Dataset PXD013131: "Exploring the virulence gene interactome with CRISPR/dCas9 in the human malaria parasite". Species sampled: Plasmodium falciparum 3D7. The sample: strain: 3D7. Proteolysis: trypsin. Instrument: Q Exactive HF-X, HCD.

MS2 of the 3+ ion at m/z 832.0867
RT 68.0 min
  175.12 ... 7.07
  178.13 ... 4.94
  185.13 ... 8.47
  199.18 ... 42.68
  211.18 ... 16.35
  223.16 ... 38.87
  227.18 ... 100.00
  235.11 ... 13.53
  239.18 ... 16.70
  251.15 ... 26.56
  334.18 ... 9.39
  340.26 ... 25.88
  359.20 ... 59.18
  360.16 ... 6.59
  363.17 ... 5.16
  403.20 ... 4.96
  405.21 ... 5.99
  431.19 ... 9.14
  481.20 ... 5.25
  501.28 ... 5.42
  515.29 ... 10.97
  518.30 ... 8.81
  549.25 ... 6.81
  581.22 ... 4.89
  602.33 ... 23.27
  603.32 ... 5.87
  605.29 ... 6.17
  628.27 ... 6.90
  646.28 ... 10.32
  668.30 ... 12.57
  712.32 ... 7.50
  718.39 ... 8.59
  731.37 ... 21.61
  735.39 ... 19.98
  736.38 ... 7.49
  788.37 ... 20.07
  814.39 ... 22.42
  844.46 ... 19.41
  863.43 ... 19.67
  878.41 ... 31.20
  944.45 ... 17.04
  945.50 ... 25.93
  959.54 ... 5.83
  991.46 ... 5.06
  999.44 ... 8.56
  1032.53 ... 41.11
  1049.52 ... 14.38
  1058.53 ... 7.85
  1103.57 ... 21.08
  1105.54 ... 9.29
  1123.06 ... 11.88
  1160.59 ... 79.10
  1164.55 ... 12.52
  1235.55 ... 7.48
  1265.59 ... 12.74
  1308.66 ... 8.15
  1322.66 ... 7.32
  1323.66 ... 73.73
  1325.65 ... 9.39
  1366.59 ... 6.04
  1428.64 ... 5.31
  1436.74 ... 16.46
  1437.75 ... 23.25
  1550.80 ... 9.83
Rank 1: HISSNEYIIEDSFKLLNSEQK
Reliability: 0.90
Mods: none; Calculated mass: 2493.2387 Da; Bond coverage: 7 of 20; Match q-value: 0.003; Residues the ladder does not order: H1-I2, S3-E6, Y7-I8, D11-F13, K14-L16, N17-K21
Peak identities:
223.16: a2
251.15: b2
605.29: y5
668.30: b6
944.45: b8
945.50: b16^2
959.54: y8
1308.66: y11
1437.75: y12
1550.80: y13